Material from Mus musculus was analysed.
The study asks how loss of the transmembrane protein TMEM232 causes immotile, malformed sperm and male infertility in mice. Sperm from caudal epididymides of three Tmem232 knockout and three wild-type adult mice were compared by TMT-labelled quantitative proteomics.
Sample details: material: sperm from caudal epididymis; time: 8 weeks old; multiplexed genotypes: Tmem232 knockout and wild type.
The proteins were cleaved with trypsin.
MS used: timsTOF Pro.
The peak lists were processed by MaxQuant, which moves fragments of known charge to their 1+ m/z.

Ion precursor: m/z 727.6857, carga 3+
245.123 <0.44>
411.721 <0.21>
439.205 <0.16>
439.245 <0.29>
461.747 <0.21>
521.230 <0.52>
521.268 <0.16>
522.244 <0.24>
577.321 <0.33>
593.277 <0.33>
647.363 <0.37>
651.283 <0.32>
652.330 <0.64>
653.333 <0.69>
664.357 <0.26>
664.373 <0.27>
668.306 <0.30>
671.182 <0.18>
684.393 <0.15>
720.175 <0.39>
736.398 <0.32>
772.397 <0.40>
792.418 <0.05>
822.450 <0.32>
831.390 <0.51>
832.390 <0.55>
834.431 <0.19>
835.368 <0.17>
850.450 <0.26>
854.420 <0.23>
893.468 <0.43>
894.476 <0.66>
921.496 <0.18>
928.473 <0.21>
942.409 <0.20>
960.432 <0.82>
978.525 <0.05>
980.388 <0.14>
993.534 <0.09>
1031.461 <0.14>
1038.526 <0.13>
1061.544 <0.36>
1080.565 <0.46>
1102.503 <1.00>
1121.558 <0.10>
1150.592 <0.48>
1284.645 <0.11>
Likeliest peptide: TQPPDLIQWAAEYFGAMSR - 90%
Calculated monoisotopic mass: 2180.0361 Da
Precursor error: -0.4 ppm
Intensity explained: 45%
Backbone bonds with an ion: 7 of 18
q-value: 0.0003
Observed mass: 2180.035 Da
Residues the ladder does not order: T1-L6, I7-Q8, F14-R19
Identified fragments: y2-NH3 at 245.123; b5-H2O at 521.230; y6-NH3 at 651.283; b6 at 652.330; y6 at 668.306; y7 at 831.390; y7 13C at 832.390; b8 at 893.468; y8-H2O at 942.409; y8 at 960.432; y9 at 1031.461; b9-H2O at 1061.544; y10 at 1102.503; b10 at 1150.592